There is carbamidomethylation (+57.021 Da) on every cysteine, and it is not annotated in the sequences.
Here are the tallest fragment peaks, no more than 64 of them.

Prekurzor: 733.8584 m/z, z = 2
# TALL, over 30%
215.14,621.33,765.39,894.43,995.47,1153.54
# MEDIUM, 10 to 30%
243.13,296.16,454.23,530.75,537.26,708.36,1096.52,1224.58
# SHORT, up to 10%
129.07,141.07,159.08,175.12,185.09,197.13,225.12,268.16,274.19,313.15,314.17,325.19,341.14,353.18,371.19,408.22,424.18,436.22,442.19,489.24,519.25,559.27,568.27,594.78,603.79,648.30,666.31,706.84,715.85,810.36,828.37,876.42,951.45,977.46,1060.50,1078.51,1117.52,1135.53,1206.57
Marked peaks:
- 175.12: y1
- 274.19: y2
- 621.33: y5
- 708.36: y6
- 765.39: y7
- 894.43: y8
- 995.47: y9
- 1096.52: y10
- 1153.54: y11
- 1224.58: y12
- 243.13: b2
- 314.17: b3
- 371.19: b4
- 876.42: y8-H2O
- 977.46: y9-H2O
- 489.24: y9-H2O 2+
- 1078.51: y10-H2O
- 1135.53: y11-H2O
- 568.27: y11-H2O 2+
- 1206.57: y12-H2O
- 603.79: y12-H2O 2+
- 225.12: b2-H2O
- 296.16: b3-H2O
- 353.18: b4-H2O
- 454.23: b5-H2O
- 828.37: b9-H2O
- 215.14: a2
- 129.07: AG internal
- 141.07: GT-H2O internal
- 159.08: GT internal
- 185.09: SP internal
Putative peptide: ELAGTTEGSPSYVR [near certain, 99%]
Theoretical neutral mass: 1465.7049 Da
Precursor mass error: -1.8 ppm
Precursor neutral mass: 1465.702 Da

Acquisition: Biological source: Mycolicibacterium smegmatis. Protein digestion was performed with trypsin. Instrument and fragmentation method: Orbitrap Fusion Lumos, HCD.